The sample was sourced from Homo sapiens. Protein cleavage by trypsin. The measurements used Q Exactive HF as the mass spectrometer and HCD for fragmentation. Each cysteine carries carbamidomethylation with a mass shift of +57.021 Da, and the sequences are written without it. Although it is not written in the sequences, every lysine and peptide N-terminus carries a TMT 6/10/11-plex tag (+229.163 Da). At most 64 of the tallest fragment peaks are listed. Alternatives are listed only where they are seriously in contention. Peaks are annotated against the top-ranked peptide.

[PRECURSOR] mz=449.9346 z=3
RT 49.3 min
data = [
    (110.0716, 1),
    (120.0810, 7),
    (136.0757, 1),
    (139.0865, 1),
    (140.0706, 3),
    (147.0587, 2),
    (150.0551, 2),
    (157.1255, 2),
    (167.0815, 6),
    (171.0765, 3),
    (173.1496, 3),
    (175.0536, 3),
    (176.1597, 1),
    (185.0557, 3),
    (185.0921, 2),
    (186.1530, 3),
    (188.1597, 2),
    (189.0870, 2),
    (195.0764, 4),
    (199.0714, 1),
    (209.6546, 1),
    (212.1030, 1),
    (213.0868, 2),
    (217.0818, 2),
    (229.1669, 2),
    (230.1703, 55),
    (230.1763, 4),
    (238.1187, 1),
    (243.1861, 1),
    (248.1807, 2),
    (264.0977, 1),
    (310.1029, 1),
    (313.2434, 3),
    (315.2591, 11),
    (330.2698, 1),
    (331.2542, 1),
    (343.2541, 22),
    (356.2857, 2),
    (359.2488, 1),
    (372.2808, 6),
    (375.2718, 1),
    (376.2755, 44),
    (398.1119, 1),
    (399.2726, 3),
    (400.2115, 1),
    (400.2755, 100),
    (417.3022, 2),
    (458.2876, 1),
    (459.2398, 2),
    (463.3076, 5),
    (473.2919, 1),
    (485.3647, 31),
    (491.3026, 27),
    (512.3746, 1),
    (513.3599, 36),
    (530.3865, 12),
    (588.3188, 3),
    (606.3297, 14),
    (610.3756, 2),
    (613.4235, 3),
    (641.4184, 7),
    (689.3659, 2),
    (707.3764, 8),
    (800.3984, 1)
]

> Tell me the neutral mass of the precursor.
1346.782 Da, which is the difference m/z − 1.00728 multiplied by 3.

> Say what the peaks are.
189.0870 internal TD-CO | 199.0714 internal TD-H2O | 217.0818 internal TD | 230.1703 intact tag | 315.2591 a_1 | 343.2541 b_1 | 359.2488 y_1-NH3 | 372.2808 a_2 | 376.2755 y_1 | 400.2755 b_2 | 473.2919 y_2-H2O | 485.3647 a_3 | 491.3026 y_2 | 513.3599 b_3 | 588.3188 y_3-H2O | 606.3297 y_3 | 613.4235 a_4 | 641.4184 b_4 | 689.3659 y_4-H2O | 707.3764 y_4

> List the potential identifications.
LGIQTDDK
ID confidence: high, 99%

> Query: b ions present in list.
b1, b2, b3 and b4.